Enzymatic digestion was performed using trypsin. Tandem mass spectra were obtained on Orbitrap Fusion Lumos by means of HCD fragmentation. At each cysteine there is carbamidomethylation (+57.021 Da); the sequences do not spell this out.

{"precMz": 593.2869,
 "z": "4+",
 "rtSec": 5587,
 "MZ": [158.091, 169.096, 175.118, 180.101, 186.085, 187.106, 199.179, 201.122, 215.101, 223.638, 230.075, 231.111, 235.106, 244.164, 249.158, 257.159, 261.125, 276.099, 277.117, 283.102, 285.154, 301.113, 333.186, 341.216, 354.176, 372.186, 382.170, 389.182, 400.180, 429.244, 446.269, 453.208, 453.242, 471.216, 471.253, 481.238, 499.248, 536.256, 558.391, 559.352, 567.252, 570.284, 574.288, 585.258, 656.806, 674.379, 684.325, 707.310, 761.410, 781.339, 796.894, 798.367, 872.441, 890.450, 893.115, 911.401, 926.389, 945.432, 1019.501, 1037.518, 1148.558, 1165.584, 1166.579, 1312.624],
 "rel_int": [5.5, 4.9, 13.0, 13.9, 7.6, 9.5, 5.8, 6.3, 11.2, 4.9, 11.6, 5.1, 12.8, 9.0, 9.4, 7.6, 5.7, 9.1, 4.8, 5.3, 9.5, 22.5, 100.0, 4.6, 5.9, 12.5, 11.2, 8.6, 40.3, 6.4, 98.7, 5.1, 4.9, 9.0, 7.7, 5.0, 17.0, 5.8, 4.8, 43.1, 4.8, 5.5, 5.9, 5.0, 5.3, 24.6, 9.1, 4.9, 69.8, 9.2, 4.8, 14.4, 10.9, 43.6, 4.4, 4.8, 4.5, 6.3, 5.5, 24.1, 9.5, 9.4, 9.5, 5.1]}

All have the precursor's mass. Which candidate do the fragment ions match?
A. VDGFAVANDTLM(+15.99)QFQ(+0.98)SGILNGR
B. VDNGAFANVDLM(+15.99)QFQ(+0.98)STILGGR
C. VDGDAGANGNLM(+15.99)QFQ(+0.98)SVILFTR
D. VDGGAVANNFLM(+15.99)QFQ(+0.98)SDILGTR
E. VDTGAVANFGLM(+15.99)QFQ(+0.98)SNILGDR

Pick D, VDGGAVANNFLM(+15.99)QFQ(+0.98)SDILGTR.

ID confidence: almost certain, 99%
Ion assignments:
m/z 158.09: y1-NH3
m/z 175.12: y1
m/z 186.09: int. AN
m/z 187.11: a2
m/z 215.10: b2
m/z 223.64: y4++
m/z 230.08: int. DGG
m/z 261.13: int. LM(+15.99)
m/z 276.10: int. M(+15.99)Q
m/z 277.12: int. FQ(+0.98)
m/z 285.15: int. VAN
m/z 301.11: int. DGGA
m/z 333.19: y3
m/z 372.19: a5
m/z 382.17: b5-H2O
m/z 389.18: int. LM(+15.99)Q
m/z 400.18: b5
m/z 429.24: y4-NH3
m/z 446.27: y4
m/z 471.25: a6
m/z 481.24: b6-H2O
m/z 499.25: b6
m/z 559.35: y5
m/z 570.28: b7
m/z 574.29: y10-H2O++
m/z 656.81: y11++
m/z 674.38: y6
m/z 684.33: b8
m/z 761.41: y7
m/z 781.34: b9-NH3
m/z 798.37: b9
m/z 872.44: y8-H2O
m/z 890.45: y8
m/z 945.43: b10
m/z 1019.50: y9-H2O
m/z 1037.52: y9
m/z 1148.56: y10-NH3
m/z 1165.58: y10
m/z 1166.58: y10 isotope